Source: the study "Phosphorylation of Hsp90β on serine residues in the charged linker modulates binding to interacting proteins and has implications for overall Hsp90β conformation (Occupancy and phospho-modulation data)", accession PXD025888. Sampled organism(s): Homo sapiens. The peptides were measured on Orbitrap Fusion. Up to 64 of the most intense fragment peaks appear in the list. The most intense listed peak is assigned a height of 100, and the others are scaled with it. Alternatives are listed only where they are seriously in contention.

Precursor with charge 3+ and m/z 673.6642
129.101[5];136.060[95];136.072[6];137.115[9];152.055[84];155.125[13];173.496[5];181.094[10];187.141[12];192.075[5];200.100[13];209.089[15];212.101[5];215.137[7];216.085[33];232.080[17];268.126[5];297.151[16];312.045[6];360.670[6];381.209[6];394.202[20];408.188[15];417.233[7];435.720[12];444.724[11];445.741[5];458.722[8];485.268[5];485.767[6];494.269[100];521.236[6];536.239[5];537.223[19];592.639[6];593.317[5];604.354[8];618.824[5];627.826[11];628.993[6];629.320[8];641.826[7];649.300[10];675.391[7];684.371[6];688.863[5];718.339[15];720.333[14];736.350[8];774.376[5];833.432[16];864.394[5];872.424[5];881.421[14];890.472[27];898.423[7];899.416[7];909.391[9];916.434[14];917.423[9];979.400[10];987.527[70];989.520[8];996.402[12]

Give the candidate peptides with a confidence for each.
QPAQELS[Phospho]PTPGGTAHQALK[Label:13C(6)15N(2)]
Reliability: confident, 98%

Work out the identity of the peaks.
155.125 [y1], 604.354 [y5], 675.391 [y6], 417.233 [y8²⁺], 890.472 [y9], 445.741 [y9²⁺], 987.527 [y10], 494.269 [y10²⁺], 593.317 [y12²⁺], 297.151 [b3], 137.115 [y1-H2O], 485.268 [y10-H2O²⁺], 627.826 [y13-H3PO4²⁺], 684.371 [y14-H3PO4²⁺], 209.089 [b2-NH3], 408.188 [b4-NH3], 536.239 [b5-H2O], 537.223 [b5-NH3], 736.350 [b7-H3PO4], 212.101 [internal PGG], 521.236 [internal PGGTAH], 485.767 [y10-H2O²⁺ iso1]

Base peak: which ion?
Peak m/z 494.269 -> y10²⁺: the last 10 residues (PGGTAHQALK), charge 2+.

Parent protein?
Centrosomal protein of 131 kDa (CEP131, Q9UPN4), residues 375 to 393.

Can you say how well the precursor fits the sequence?
Computed m/z 673.6644, giving -0.3 ppm error.

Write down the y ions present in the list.
y1, y5, y6, y8, y9, y10 and y12.